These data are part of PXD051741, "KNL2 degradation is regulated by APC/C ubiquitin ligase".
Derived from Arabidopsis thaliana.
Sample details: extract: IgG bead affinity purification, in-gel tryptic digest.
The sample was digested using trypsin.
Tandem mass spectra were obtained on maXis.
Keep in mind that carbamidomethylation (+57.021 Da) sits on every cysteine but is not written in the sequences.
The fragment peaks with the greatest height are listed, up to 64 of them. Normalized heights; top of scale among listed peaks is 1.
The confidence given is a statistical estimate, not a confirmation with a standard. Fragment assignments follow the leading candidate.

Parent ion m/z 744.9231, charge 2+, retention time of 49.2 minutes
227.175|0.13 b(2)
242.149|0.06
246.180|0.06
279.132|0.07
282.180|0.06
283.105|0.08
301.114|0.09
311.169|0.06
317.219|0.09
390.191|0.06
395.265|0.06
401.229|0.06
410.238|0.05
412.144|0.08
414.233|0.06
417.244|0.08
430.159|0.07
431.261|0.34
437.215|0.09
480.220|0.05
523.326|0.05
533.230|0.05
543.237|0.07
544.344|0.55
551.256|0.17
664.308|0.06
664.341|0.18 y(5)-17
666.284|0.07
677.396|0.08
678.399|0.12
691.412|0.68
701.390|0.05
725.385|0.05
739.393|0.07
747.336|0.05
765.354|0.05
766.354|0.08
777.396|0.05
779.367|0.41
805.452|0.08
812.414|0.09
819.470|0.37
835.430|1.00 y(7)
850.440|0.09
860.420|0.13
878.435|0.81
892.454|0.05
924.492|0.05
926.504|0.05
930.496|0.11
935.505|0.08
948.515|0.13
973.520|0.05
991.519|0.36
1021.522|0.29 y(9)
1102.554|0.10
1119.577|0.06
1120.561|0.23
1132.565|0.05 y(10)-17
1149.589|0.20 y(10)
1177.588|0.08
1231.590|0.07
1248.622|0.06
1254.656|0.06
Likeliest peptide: ILLQSVPGTELYR
Conf.: 0.90
Other possibilities: none close
Modified residues: none
Chemical formula: C68H113N17O20
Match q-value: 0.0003
Measured neutral mass: 1487.832 Da